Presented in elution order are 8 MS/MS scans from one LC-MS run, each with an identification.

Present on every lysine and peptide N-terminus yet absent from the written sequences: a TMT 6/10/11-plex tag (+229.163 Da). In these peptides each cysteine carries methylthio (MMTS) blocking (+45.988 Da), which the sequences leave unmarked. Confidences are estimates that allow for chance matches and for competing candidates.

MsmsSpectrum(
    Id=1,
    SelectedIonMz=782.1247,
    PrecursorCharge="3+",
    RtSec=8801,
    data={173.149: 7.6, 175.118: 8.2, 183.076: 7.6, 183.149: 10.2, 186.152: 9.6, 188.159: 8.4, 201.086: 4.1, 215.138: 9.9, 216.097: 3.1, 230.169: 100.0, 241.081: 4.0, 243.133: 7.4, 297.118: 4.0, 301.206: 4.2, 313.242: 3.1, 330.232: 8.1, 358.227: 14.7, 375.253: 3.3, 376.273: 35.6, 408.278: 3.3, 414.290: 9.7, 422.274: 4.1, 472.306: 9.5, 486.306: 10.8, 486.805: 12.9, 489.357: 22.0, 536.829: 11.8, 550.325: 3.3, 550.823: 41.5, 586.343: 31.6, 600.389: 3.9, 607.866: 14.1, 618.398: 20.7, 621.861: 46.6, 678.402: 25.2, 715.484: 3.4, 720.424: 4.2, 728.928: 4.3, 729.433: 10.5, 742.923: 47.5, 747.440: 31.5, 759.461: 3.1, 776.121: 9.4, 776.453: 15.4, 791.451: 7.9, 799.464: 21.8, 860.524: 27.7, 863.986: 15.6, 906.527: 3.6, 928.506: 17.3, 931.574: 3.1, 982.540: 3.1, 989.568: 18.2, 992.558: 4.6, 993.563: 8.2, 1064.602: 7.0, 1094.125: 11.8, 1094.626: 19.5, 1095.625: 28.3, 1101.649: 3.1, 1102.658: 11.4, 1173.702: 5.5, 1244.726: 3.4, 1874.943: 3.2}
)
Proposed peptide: QKQQEAALELEELK - 0.99
Modified residues: only the fixed ones
Intensity explained: 73%
Neutral mass: 2343.352 Da
Fragment ions:
376.273: y1+
489.357: y2+
618.398: y3+
747.440: y4+
860.524: y5+
989.568: y6+
1102.658: y7+
1244.726: y9+
358.227: b1+
715.484: b2+
422.274: b3++
486.306: b4++
550.823: b5++
586.343: b6++
621.861: b7++
678.402: b8++
742.923: b9++
799.464: b10++
863.986: b11++
928.506: b12++
600.389: y3-H2O+
729.433: y4-H2O+
330.232: a1+
776.121: prec-H2O+++
776.453: prec-NH3+++
183.076: internal EA-H2O
201.086: internal EA
215.138: internal LE-CO
243.133: internal LE
230.169: tag ion
486.805: b4++ isotope

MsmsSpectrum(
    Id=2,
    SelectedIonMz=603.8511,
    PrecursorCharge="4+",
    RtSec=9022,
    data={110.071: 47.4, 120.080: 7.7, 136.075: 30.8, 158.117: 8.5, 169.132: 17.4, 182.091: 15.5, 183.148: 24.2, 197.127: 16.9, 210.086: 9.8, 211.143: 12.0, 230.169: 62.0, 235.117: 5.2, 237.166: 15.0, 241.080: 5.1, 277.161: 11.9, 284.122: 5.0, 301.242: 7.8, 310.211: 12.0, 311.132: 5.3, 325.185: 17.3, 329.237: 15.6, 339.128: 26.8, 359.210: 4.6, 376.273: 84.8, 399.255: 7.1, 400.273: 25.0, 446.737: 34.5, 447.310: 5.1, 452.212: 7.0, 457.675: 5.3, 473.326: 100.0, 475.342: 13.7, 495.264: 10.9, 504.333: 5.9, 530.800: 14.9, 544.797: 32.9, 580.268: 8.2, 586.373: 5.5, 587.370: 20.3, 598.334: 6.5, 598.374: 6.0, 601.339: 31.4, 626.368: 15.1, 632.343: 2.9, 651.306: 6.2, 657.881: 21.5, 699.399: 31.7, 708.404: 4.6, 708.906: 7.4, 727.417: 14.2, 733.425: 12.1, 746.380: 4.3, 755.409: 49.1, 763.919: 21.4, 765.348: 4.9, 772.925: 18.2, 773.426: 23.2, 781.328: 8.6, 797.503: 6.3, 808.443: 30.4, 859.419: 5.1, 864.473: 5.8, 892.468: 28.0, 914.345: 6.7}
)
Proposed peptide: VAPEEHPVLLTEAPLNPK - 0.99
Modified residues: only the fixed ones
Intensity explained: 78%
Neutral mass: 2411.375 Da
Fragment ions:
376.273: y1+
473.326: y2+
237.166: y2++
587.370: y3+
797.503: y5+
399.255: y5++
329.237: b1+
400.273: b2+
626.368: b4+
755.409: b5+
892.468: b6+
446.737: b6++
495.264: b7++
544.797: b8++
601.339: b9++
657.881: b10++
708.404: b11++
772.925: b12++
808.443: b13++
699.399: b11-H2O++
763.919: b12-H2O++
301.242: a1+
598.374: a4+
727.417: a5+
864.473: a6+
169.132: internal PV-CO
183.148: internal PL-CO
197.127: internal PV
211.143: internal PL
235.117: internal HP
310.211: internal PVL
325.185: internal PLN
110.071: Imm-H
230.169: tag ion
708.906: b11++ isotope
773.426: b12++ isotope

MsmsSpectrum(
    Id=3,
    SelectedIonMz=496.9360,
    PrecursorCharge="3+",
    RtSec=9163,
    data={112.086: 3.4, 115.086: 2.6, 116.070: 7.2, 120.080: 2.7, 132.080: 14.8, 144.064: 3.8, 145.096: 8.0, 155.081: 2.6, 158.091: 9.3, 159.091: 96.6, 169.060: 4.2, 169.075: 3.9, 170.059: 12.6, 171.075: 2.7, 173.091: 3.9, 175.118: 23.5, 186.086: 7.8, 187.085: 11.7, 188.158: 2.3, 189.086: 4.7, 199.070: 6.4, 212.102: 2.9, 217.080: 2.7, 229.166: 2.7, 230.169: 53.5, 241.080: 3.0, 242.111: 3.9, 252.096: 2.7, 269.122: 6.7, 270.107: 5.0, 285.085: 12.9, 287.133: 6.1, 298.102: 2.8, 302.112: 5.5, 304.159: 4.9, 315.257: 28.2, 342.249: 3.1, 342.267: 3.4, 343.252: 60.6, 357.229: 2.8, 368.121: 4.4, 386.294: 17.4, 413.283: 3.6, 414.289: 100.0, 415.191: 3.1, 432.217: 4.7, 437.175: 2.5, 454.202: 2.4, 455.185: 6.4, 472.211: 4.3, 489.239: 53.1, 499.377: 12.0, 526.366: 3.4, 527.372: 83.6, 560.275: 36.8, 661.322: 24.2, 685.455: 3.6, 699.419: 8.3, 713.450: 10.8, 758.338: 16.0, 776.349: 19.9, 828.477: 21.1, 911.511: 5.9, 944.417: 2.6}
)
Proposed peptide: LAIWDTAGQER - 0.99
Modified residues: only the fixed ones
Intensity explained: 83%
Neutral mass: 1487.786 Da
Fragment ions:
175.118: y1+
304.159: y2+
432.217: y3+
489.239: y4+
560.275: y5+
661.322: y6+
776.349: y7+
343.252: b1+
414.289: b2+
527.372: b3+
713.450: b4+
828.477: b5+
158.091: y1-NH3+
287.133: y2-NH3+
415.191: y3-NH3+
472.211: y4-NH3+
758.338: y7-H2O+
944.417: y8-H2O+
911.511: b6-H2O+
315.257: a1+
386.294: a2+
499.377: a3+
685.455: a4+
145.096: internal TA-CO
155.081: internal TA-H2O
173.091: internal TA
186.086: internal GQ
189.086: internal DT-CO
199.070: internal DT-H2O
217.080: internal DT
302.112: internal WD
112.086: Imm-R-NH3
159.091: Imm-W
230.169: tag ion

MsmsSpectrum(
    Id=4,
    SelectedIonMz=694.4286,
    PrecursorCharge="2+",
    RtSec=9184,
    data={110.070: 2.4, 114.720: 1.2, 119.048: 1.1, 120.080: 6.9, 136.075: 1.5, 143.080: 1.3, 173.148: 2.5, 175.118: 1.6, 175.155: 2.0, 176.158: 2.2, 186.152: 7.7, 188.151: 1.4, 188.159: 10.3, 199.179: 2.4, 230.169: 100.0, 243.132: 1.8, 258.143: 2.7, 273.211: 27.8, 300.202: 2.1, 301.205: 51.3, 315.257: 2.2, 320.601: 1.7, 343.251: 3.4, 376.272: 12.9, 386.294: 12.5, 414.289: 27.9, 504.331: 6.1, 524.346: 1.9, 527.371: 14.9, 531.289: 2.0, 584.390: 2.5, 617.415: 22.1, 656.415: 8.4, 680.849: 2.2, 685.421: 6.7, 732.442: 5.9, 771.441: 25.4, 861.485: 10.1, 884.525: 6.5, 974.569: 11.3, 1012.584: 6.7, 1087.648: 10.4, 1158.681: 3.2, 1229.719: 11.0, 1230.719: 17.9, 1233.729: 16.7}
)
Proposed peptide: AILEDLQK - 0.98
Modified residues: only the fixed ones
Intensity explained: 76%
Neutral mass: 1386.843 Da
Fragment ions:
376.272: y1+
504.331: y2+
617.415: y3+
732.442: y4+
861.485: y5+
974.569: y6+
1087.648: y7+
301.205: b1+
414.289: b2+
527.371: b3+
656.415: b4+
771.441: b5+
884.525: b6+
1012.584: b7+
273.211: a1+
386.294: a2+
685.421: prec-H2O++
243.132: internal LE
230.169: tag ion

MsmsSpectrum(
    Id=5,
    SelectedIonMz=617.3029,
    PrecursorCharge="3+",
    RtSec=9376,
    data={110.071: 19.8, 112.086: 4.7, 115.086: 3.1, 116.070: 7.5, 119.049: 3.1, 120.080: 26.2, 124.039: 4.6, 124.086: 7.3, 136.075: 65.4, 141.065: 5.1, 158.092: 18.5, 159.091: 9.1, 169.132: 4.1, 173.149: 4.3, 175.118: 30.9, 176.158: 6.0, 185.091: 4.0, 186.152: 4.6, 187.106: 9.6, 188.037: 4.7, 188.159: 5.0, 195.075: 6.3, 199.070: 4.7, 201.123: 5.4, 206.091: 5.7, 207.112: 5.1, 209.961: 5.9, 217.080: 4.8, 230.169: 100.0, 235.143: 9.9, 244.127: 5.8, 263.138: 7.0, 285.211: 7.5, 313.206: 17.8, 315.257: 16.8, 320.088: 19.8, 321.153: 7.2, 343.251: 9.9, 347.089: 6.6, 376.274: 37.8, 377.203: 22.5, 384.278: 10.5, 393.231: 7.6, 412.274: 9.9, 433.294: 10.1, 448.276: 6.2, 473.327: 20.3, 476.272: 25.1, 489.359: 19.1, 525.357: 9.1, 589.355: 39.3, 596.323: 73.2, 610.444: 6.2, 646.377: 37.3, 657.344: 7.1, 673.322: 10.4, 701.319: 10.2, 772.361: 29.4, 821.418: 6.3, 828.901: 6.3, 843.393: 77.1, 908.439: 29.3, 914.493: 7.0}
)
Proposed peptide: M(+15.99)VIGM(+15.99)DVAASEFYR - 0.99
Modified residues: oxidation on M1 and oxidation on M5
Intensity explained: 57%
Neutral mass: 1848.887 Da
Fragment ions:
175.118: y1+
701.319: y5+
772.361: y6+
843.393: y7+
377.203: b1+
476.272: b2+
589.355: b3+
646.377: b4+
908.439: b6+
158.092: y1-NH3+
321.153: y2-NH3+
412.274: b2-CH4SO+
525.357: b3-CH4SO+
448.276: a2+
199.070: internal SE-H2O
217.080: internal SE
320.088: internal GM(+15.99)D
112.086: Imm-R-NH3
120.080: Imm-F
136.075: Imm-Y
230.169: tag ion

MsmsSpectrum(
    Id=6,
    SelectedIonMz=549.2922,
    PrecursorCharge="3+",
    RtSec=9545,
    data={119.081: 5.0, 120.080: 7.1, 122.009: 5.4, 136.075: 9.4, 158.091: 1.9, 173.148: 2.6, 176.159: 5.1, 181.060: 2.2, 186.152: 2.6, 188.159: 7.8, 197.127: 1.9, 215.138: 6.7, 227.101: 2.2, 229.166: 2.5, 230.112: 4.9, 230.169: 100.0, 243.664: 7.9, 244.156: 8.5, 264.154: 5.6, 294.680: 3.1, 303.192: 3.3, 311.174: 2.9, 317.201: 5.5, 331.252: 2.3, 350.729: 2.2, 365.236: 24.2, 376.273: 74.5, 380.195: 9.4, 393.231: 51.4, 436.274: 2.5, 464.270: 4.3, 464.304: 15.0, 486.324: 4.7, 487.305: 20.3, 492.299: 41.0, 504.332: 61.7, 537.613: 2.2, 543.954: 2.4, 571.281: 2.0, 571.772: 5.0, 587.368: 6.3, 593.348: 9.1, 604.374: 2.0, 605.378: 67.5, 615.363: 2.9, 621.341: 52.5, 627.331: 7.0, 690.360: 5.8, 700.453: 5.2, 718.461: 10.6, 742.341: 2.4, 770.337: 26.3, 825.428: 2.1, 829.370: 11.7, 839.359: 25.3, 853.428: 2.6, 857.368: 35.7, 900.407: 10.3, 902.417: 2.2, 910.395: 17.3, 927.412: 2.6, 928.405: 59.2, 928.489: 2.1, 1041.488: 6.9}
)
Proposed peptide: YVECSALTQK - 0.99
Modified residues: only the fixed ones
Intensity explained: 86%
Neutral mass: 1644.855 Da
Fragment ions:
376.273: y1+
504.332: y2+
605.378: y3+
303.192: y3++
718.461: y4+
393.231: b1+
492.299: b2+
621.341: b3+
770.337: b4+
857.368: b5+
928.405: b6+
1041.488: b7+
486.324: y2-H2O+
487.305: y2-NH3+
244.156: y2-NH3++
587.368: y3-H2O+
294.680: y3-NH3++
700.453: y4-H2O+
350.729: y4-H2O++
839.359: b5-H2O+
910.395: b6-H2O+
365.236: a1+
464.304: a2+
593.348: a3+
742.341: a4+
829.370: a5+
900.407: a6+
197.127: internal LT-H2O
215.138: internal LT
230.112: internal TQ
136.075: Imm-Y
230.169: tag ion

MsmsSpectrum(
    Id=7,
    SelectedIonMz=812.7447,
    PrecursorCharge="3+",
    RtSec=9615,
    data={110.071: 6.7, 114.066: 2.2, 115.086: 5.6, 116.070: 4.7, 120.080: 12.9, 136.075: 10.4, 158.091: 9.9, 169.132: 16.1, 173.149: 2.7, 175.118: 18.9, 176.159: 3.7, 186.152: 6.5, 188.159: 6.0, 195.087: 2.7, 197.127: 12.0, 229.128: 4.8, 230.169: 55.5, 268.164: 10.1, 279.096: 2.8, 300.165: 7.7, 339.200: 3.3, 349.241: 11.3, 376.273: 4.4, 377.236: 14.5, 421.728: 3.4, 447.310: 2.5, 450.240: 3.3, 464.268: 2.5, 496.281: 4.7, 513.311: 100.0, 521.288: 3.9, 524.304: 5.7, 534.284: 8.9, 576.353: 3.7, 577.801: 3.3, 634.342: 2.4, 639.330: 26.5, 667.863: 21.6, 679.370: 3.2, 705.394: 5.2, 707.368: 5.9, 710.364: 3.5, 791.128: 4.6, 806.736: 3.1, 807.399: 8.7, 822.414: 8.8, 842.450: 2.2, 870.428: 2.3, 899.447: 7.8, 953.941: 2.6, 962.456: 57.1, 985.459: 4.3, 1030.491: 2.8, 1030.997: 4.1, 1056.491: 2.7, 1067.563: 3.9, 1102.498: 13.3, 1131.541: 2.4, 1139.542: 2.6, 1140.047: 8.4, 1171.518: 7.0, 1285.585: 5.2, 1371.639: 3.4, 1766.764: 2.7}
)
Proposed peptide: FFDANYDGKEYDPVAAR - 0.90
Modified residues: only the fixed ones
Intensity explained: 73%
Neutral mass: 2435.212 Da
Fragment ions:
175.118: y1+
513.311: y5+
667.863: y10++
899.447: y14++
1030.491: y16++
377.236: b1+
524.304: b2+
639.330: b3+
710.364: b4+
1102.498: b7+
962.456: b12++
158.091: y1-NH3+
229.128: y2-NH3+
300.165: y3-NH3+
496.281: y5-NH3+
953.941: b12-NH3++
349.241: a1+
806.736: prec-H2O+++
169.132: internal PV-CO
197.127: internal PV
268.164: internal PVA
279.096: internal YD
339.200: internal PVAA
120.080: Imm-F
136.075: Imm-Y
230.169: tag ion
1030.997: y16++ isotope
Probable co-eluting peptide: FSGWYDADLSPAGHEEAK, 3+, precursor 813.40. Ions: y1+ 376.273, y2+ 447.310, b2+ 464.268, b3+ 521.288, y3+ 576.353, y4+ 705.394, b4+ 707.368, y5+ 842.450, b5+ 870.428, b6+ 985.459, b7+ 1056.491, y8+ 1067.563, b8+ 1171.518, b10+ 1371.639

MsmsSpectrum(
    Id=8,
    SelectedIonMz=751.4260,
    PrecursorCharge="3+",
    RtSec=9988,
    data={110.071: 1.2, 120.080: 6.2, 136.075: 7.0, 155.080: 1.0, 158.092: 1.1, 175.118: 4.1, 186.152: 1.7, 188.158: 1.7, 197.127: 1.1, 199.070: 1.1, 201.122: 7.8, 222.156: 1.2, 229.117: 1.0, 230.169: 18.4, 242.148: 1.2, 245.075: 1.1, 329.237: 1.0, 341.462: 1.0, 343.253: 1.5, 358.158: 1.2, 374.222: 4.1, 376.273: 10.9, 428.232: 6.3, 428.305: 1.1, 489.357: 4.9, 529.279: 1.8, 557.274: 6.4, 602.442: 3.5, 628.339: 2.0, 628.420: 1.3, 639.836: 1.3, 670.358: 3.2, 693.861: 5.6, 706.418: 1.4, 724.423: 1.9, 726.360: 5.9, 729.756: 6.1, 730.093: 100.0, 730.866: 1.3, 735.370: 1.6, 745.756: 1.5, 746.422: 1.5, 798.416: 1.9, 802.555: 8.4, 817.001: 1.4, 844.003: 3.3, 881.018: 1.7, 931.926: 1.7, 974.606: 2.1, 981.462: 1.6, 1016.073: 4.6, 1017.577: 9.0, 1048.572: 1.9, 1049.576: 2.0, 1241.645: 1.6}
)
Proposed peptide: M(+15.99)DELQLFRGDTVLLK - 0.90
Modified residues: oxidation on M1
Intensity explained: 64%
Neutral mass: 2251.256 Da
Fragment ions:
376.273: y1+
489.357: y2+
602.442: y3+
802.555: y5+
974.606: y7+
881.018: y13++
639.836: b8++
428.232: b2-CH4SO+
557.274: b3-CH4SO+
670.358: b4-CH4SO+
798.416: b5-CH4SO+
730.093: prec-CH4SO+++
745.756: prec-NH3+++
120.080: Imm-F
230.169: tag ion

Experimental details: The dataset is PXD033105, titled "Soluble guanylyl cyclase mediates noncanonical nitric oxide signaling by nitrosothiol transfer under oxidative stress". Species listed for the study: Mus musculus and Rattus norvegicus. Digestion enzyme: trypsin. Spectrometer: Q Exactive HF.